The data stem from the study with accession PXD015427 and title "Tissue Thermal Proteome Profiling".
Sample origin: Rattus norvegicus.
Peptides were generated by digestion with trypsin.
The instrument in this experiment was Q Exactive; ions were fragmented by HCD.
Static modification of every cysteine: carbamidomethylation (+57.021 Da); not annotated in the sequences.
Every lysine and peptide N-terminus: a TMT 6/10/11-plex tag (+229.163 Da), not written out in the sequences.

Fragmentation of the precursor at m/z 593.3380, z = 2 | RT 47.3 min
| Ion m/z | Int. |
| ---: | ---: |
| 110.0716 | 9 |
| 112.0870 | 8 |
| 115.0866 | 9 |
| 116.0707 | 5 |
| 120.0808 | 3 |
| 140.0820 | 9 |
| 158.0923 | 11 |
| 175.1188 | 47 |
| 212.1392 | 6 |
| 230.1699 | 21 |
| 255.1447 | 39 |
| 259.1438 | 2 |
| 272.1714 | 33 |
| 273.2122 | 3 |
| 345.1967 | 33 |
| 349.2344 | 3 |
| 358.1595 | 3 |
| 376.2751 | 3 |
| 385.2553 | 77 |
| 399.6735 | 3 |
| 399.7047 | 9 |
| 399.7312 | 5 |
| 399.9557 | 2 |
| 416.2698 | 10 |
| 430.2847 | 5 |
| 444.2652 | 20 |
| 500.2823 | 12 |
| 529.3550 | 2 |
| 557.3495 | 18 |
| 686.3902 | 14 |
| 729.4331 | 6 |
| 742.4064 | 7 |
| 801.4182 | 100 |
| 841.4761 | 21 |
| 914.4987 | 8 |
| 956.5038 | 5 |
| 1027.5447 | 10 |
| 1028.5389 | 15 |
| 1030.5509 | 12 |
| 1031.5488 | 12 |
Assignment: DVLEDIPR
Confidence in the match: 0.99
Modifications: only the fixed ones
Elemental formula: C49[13C]4H89N12[15N]O17
Theoretical neutral mass: 1184.6604 Da
Mass error: +0.9 ppm
Matched intensity: 78%
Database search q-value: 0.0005
Protein: Microtubule-associated protein 2 (Map2, P15146)
Location: 296-303
Protein's organism: Rattus norvegicus
Measured neutral mass: 1184.661 Da
Residues the ladder does not order: none
Identified fragments: y1 at 175.1188, y2 at 272.1714, y3 at 385.2553, y4 at 500.2823, y6 at 742.4064, y7 at 841.4761, b1 at 345.1967, b2 at 444.2652, b3 at 557.3495, b4 at 686.3902, b5 at 801.4182, b6 at 914.4987, y1-NH3 at 158.0923, y2-NH3 at 255.1447, a2 at 416.2698, a3 at 529.3550, int LED at 358.1595, imm(R-NH3) at 112.0870, whole tag at 230.1699